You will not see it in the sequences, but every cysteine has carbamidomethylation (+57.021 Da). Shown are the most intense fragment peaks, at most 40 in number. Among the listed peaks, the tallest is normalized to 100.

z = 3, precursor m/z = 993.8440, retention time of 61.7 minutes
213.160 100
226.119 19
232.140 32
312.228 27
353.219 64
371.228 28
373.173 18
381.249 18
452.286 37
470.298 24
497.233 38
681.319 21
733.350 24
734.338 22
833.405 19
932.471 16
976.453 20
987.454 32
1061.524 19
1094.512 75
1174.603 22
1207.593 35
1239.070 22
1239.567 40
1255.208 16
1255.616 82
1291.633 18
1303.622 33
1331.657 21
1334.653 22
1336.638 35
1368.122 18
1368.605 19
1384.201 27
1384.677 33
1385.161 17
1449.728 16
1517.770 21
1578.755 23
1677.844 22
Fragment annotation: {"y6": 681.319, "y9++": 497.233, "y10": 1094.512, "y11": 1207.593, "y12": 1336.638, "y13": 1449.728, "y14": 1578.755, "y15": 1677.844, "y22++": 1255.616, "y24++": 1334.653, "y25++": 1384.201, "b2": 213.160, "b3": 312.228, "b5": 470.298, "b4-H2O": 381.249, "b5-H2O": 452.286, "int(PETDYK)": 734.338}
ID: IVVSAPETDYKVVEIELTPSQGSNEFK (0.90)
PTMs: none | Molecular formula: C133H211N31O46 | Error: -0.8 ppm | Bond coverage: 11 of 26 | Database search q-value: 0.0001 | Protein: Vitellogenin (PSYICH_LOCUS4678, A0A9P0GB72) | Protein positions: 1534-1560 | Species: Psylliodes chrysocephalus | Precursor neutral mass: 2978.510 Da | Order taken from the database: I1-V2, S4-A5, P6-V12, P19-Q21, G22-K27

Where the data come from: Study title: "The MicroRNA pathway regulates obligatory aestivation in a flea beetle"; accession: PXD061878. This one is from Psylliodes chrysocephalus. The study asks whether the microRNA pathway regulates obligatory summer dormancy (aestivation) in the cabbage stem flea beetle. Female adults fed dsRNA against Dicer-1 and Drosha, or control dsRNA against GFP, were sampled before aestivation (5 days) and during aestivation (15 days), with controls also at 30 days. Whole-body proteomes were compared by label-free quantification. Recorded for this sample: material: whole body, adult females (pool of 4). Proteolysis was carried out with trypsin. Fragmentation was carried out by HCD, with Q Exactive as the instrument.